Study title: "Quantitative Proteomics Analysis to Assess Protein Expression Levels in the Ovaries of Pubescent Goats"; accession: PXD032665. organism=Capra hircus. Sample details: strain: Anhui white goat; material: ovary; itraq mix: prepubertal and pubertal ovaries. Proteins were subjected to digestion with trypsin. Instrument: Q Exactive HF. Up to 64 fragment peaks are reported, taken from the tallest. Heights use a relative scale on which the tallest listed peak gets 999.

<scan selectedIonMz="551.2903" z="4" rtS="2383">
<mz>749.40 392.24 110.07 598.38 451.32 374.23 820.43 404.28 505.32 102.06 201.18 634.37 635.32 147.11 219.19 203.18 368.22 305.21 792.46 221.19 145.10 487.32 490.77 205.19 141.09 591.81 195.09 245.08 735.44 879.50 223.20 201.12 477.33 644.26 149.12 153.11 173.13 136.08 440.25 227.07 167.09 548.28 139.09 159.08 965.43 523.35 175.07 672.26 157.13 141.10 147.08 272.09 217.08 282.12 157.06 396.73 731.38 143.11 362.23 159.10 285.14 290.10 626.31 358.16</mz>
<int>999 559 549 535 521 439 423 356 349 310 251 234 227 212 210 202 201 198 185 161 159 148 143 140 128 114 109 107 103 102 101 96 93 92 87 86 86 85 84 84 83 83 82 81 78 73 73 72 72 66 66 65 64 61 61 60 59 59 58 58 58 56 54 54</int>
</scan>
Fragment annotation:
ion	m/z
y(1)	451.32
y(2)	598.38
y(3)	735.44
y(3)²⁺	368.22
y(4)	792.46
y(4)²⁺	396.73
y(5)	879.50
y(5)²⁺	440.25
y(6)²⁺	490.77
y(7)²⁺	548.28
y(8)²⁺	591.81
y(9)²⁺	635.32
b(1)	392.24
b(2)	505.32
b(3)	634.37
b(4)	749.40
b(5)	820.43
y(9)-H2O²⁺	626.31
b(2)-H2O	487.32
b(4)-H2O	731.38
a(2)	477.33
int. SS-CO	147.08
int. SS-H2O	157.06
int. GH-CO	167.09
int. LS-CO	173.13
int. SS	175.07
int. GH	195.09
int. LS	201.12
int. DT	217.08
int. ED-H2O	227.07
int. ED	245.08
int. SSD-H2O	272.09
int. SGH	282.12
int. SSD	290.10
int. LED	358.16
E immonium	102.06
H immonium	110.07
intact tag	305.21
Call: [+304.2054]-SLEDALSSDTSGHFK[+304.2054] (prob. 0.99)
Modified residues: an iTRAQ 8-plex tag on the N-terminus and an iTRAQ 8-plex tag on K15
Explained intensity: 68%
Backbone bonds with an ion: 14 of 14
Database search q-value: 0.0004
Stretches of unproven order: none